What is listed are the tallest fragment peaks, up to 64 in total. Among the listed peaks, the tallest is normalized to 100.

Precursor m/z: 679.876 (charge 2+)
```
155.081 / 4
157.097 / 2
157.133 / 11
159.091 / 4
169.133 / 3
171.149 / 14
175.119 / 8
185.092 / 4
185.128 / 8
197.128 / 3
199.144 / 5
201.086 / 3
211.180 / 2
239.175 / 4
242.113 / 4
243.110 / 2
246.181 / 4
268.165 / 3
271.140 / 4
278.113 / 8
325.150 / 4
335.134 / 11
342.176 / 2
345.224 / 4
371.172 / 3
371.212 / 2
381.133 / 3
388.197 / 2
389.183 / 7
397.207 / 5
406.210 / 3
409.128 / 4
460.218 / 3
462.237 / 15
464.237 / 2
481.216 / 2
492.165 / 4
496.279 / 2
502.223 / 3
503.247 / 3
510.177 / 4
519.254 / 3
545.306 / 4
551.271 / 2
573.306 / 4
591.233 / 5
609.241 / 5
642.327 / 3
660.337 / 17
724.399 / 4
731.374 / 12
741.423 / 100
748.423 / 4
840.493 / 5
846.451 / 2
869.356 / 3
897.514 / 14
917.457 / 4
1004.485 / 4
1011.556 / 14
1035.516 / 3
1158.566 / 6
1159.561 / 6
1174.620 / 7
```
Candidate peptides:
1) ALYNGVPVAEVAR (near certain)
Mods: none | Calculated monoisotopic mass: 1357.7354 Da | Intensity explained: 58% | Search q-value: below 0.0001 | Protein match: Fe-S metabolism associated family protein (SPO2165, Q5LRG3) | Taxon: Ruegeria pomeroyi | Neutral mass: 1357.737 Da
Matched peaks: 157.097 is int GV, 157.133 is a2, 169.133 is int VP-CO, 175.119 is y1, 185.128 is b2, 197.128 is int VP, 201.086 is int AE, 268.165 is int PVA, 271.140 is int NGV, 278.113 is int YN, 335.134 is int YNG, 345.224 is y3, 371.212 is y7++, 397.207 is int PVAE, 462.237 is b4, 496.279 is int PVAEV, 519.254 is b5, 545.306 is y5, 724.399 is y7-NH3, 741.423 is y7, 840.493 is y8, 897.514 is y9, 1011.556 is y10, 1174.620 is y11
Probably mixed in: VVGPSWAPTPSMK/2 at m/z 678.85, with 199.144 is b2, 660.337 is y6, 731.374 is y7, 917.457 is y8, 1004.485 is y9, 1158.566 is y11

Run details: Organisms in this study: Alteromonas macleodii and Ruegeria pomeroyi DSS-3. The proteins had been digested by trypsin. Instrument = Orbitrap Fusion.